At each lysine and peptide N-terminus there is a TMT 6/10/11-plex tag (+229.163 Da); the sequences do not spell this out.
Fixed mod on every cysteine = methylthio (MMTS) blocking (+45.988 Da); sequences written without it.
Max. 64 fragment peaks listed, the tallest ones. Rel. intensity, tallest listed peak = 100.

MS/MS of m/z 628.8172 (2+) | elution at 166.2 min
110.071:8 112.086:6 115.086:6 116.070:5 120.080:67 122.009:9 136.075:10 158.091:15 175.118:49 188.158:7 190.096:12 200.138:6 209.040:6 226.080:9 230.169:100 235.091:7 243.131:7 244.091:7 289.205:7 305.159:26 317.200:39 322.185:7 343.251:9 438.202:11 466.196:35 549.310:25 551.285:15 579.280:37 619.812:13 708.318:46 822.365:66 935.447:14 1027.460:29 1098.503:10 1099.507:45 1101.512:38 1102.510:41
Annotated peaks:
immonium R-NH3: 112.086
immonium F: 120.080
y1-NH3+: 158.091
y1+: 175.118
int. EN-H2O: 226.080
intact tag: 230.169
int. IE: 243.131
int. EN: 244.091
a1+: 289.205
y2-NH3+: 305.159
b1+: 317.200
y2+: 322.185
a2+: 438.202
b2+: 466.196
y4+: 549.310
a3+: 551.285
b3+: 579.280
parent-H2O++: 619.812
b4+: 708.318
b5+: 822.365
b6+: 935.447
Call: SCIENIFR, 0.99
Modified residues: only the fixed ones
Calculated monoisotopic mass: 1255.6256 Da
Order taken from the database: none

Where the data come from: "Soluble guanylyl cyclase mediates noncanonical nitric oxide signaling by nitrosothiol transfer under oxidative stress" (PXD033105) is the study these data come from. Organisms in this study: Mus musculus and Rattus norvegicus. Proteins were cut into peptides with trypsin. Acquired on Q Exactive HF.